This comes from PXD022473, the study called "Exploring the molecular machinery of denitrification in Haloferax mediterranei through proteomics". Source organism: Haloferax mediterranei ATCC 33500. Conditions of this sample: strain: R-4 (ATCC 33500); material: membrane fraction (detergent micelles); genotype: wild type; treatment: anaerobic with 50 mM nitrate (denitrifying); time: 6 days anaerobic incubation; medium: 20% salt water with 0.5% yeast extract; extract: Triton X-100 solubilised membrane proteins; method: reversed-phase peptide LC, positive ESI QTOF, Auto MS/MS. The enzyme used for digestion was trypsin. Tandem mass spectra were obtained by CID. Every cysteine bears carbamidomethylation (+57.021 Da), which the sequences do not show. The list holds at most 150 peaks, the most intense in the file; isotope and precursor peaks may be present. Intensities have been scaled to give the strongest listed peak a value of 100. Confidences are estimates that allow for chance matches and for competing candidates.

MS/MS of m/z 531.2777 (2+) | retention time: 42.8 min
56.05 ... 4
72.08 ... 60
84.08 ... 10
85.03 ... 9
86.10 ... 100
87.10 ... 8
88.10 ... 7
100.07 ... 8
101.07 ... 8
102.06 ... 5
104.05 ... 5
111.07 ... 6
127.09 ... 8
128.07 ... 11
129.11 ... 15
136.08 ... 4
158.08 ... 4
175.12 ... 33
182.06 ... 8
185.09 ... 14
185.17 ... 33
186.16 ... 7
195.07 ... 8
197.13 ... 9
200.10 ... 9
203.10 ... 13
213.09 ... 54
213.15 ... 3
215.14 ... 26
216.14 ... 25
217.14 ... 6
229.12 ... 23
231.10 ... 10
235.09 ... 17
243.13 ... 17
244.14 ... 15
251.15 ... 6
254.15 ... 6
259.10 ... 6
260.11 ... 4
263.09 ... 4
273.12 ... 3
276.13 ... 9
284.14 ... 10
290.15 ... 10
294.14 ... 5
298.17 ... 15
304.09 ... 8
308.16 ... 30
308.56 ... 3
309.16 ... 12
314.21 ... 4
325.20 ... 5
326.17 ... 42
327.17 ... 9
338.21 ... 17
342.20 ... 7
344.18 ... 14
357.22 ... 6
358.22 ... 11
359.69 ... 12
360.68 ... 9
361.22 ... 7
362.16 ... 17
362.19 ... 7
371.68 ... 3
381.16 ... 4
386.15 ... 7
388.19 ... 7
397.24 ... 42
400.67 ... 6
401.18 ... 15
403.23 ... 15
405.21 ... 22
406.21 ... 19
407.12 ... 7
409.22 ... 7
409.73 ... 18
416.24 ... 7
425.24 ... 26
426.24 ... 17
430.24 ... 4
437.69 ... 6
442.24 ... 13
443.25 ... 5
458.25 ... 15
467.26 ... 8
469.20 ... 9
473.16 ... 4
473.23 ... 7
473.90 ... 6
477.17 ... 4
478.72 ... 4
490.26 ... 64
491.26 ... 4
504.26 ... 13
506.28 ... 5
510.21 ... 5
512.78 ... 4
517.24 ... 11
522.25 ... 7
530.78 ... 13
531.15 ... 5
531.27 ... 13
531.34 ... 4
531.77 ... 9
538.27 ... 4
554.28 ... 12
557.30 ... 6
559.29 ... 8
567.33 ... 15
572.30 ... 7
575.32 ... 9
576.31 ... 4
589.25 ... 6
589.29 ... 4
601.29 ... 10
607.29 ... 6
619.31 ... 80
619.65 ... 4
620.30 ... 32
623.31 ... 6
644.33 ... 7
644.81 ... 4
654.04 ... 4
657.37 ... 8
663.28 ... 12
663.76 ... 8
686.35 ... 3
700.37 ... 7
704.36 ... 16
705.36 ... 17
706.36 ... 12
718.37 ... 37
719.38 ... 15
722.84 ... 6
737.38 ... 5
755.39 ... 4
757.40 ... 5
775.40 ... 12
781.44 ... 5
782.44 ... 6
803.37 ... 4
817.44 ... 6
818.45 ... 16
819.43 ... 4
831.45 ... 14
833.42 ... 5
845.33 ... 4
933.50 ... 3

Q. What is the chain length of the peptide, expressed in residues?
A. It contains 9 residues.

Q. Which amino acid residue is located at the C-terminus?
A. Residue: arginine (R).

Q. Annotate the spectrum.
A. 72.08 Imm-V, 86.10 Imm-L/I, 102.06 a1, 175.12 y1, 197.13 int TI-H2O, 203.10 a2, 213.09 b2-H2O, 215.14 int TI, 229.12 int VE, 231.10 b2, 273.12 y2-NH3, 290.15 y2, 314.21 int TIV, 326.17 b3-H2O, 327.17 b3-H2O 13C, 344.18 b3, 359.69 y6++, 403.23 y3, 416.24 y7++, 425.24 b4-H2O, 443.25 b4, 458.25 y8-NH3++, 473.23 y4-NH3, 490.26 y4, 491.26 y4 13C, 554.28 b5-H2O, 572.30 b5, 601.29 y5-H2O, 619.31 y5, 700.37 y6-H2O, 718.37 y6, 719.38 y6 13C, 831.45 y7

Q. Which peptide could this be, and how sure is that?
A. ETIVESIDR
Posterior probability: 99%

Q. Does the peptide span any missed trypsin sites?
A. No site was missed.

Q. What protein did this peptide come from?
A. Dipeptide/oligopeptide/nickel ABC transporter periplasmic substrate-binding protein (C439_05115, M0J317), residues 545 to 553 (other genes whose proteins hold it: 1).

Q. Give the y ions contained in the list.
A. y1, y2, y3, y4, y5, y6 and y7.

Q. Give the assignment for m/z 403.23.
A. The peak at m/z 403.23 is assigned to y3, which represents the last 3 residues (IDR), charge 1+.